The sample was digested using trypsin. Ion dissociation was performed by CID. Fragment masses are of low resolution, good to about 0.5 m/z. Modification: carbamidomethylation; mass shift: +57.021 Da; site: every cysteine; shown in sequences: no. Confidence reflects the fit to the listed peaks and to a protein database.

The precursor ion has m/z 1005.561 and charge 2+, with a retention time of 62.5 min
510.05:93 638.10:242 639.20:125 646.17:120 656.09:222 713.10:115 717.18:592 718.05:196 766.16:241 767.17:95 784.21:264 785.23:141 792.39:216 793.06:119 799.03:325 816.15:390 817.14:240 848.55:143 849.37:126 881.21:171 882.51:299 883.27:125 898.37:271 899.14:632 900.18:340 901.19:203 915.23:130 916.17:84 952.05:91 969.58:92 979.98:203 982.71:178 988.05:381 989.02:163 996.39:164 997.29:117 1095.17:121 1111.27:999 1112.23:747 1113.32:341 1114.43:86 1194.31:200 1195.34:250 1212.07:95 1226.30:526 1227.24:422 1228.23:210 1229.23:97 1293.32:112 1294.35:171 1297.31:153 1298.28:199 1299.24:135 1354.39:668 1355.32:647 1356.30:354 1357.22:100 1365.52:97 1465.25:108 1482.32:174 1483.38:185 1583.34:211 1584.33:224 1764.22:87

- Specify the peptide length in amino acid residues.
  Residue count: 20.

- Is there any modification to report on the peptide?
  No modification to report.

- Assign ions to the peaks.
  510.05 b5-H2O; 638.10 b6-H2O; 646.17 y6; 656.09 b6; 713.10 b7; 717.18 y7; 718.05 y7 13C; 766.16 b8-H2O; 784.21 b8; 785.23 b8 13C; 792.39 y16++; 816.15 y8; 817.14 y8 13C; 881.21 b9-H2O; 899.14 b9; 900.18 b9 13C; 915.23 y9; 916.17 y9 13C; 1095.17 b11; 1111.27 y11; 1112.23 y11 13C; 1194.31 b12; 1226.30 y12; 1227.24 y12 13C; 1293.32 b13; 1297.31 y13; 1354.39 y14; 1355.32 y14 13C; 1482.32 y15; 1483.38 y15 13C; 1583.34 y16; 1584.33 y16 13C

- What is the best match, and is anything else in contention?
  ITVITQGADPVVVAEDGVVK
Posterior probability: 0.99

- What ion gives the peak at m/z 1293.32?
  The ion b13 gives the peak at m/z 1293.32; it corresponds to the first 13 residues (ITVITQGADPVVV), charge 1+.

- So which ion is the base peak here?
  The peak at m/z 1111.27 is the ion y11, which here means the last 11 residues (PVVVAEDGVVK), charge 1+.